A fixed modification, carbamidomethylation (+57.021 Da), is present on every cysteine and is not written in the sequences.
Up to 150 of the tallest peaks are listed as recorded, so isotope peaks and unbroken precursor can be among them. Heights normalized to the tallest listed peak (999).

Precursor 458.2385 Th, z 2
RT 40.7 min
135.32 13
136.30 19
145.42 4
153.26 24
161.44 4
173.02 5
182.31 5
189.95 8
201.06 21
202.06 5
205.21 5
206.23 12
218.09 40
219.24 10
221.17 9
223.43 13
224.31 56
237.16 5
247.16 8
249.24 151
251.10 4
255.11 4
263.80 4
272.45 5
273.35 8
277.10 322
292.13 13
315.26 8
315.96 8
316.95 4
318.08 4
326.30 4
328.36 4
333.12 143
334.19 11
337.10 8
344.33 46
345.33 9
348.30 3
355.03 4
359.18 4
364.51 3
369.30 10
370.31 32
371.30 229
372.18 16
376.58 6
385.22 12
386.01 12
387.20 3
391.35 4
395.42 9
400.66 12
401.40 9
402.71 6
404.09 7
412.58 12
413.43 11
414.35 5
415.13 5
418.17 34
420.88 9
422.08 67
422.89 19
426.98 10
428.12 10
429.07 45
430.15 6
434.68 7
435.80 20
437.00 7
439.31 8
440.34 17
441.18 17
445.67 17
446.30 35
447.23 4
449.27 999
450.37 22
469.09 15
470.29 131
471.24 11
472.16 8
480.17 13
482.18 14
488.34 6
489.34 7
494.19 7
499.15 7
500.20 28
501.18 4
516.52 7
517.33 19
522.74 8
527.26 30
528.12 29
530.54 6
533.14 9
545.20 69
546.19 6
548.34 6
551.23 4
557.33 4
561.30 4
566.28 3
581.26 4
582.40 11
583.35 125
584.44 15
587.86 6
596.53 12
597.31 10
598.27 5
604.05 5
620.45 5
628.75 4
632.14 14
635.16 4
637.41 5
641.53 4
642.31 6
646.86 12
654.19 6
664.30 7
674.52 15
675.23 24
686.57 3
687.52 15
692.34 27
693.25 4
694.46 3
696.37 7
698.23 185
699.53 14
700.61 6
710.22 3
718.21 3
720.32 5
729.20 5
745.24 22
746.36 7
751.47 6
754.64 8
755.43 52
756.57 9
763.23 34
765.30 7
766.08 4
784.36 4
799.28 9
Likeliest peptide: CGDLVFAK(+6) (99%)
Modifications: a heavy SILAC label on K8
Molecular formula: C34[13C]6H64N10O12S
Monoisotopic mass: 914.4627 Da
Error: -0.3 ppm
Matched intensity: 58%
Bond coverage: 7 of 7
Source protein: Hepatoma-derived growth factor (Hdgf, P51859)
Observed mass: 914.462 Da
What each peak is: y1 at 153.26, b2 at 218.09, y2 at 224.31, b3 at 333.12, y3 at 371.30, y3 M+1 at 372.18, a4 at 418.17, b4 at 446.30, b4 M+1 at 447.23, precursor-18^2 at 449.27, y4 at 470.29, y4 M+1 at 471.24, b5-18 at 527.26, b5 at 545.20, b5 M+1 at 546.19, y5 at 583.35, y5 M+1 at 584.44, b6 at 692.34, b6 M+1 at 693.25, y6 at 698.23, b7-18 at 745.24, b7-18 M+1 at 746.36, y7 at 755.43, y7 M+1 at 756.57, b7 at 763.23

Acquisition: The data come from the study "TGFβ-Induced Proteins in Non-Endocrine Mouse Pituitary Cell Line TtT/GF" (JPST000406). Derived from Mus musculus. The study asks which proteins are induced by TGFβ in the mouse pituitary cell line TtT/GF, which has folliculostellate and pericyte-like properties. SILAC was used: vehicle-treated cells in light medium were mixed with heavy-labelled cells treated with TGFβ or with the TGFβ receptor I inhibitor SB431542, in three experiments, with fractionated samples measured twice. Experimental condition: strain: TtT/GF; material: cultured cells; silac mix: vehicle (light) and SB431542 TGFβ receptor I inhibitor (heavy); fraction: fraction 7. The digesting enzyme was trypsin. The peptides were measured on LTQ Orbitrap. MS2 resolution: low (0.5 m/z tolerance).